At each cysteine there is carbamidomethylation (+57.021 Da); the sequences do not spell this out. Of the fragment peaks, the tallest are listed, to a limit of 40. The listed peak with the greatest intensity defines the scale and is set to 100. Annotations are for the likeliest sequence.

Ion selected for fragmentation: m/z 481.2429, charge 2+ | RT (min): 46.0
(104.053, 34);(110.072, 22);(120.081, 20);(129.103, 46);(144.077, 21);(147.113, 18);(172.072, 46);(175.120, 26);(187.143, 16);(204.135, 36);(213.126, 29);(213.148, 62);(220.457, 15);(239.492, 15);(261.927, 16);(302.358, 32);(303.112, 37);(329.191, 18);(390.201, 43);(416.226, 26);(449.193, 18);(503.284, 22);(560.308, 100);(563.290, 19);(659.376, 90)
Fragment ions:
  104.053 imm. M
  129.103 y1-18
  144.077 a2
  147.113 y1
  172.072 b2
  204.135 y2
  303.112 b3
  390.201 y4
  503.284 y5
  560.308 y6
  659.376 y7
Best match: NGMVGLGEGK (99%)
Modified residues: none
Matched intensity: 60%
Bonds covered: 7 of 9
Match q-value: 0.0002
Protein: Small ribosomal subunit protein uS5m (MRPS5, P33759)
Position in protein: 176-185

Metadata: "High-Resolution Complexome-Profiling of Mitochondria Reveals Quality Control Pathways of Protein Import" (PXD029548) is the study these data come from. organism=Saccharomyces cerevisiae. Complexome profiling of yeast mitochondria: digitonin-solubilised mitochondrial protein assemblies were separated by blue native gel electrophoresis, the gel lane was cryo-sliced into 0.3 mm slices and each slice was analysed by quantitative LC-MS to build abundance-mass profiles for the mitochondrial proteome. The profiles were used to find assemblies and quality-control factors at the protein import gate. Cleaved with trypsin. MS/MS acquired on Orbitrap Exploris 480.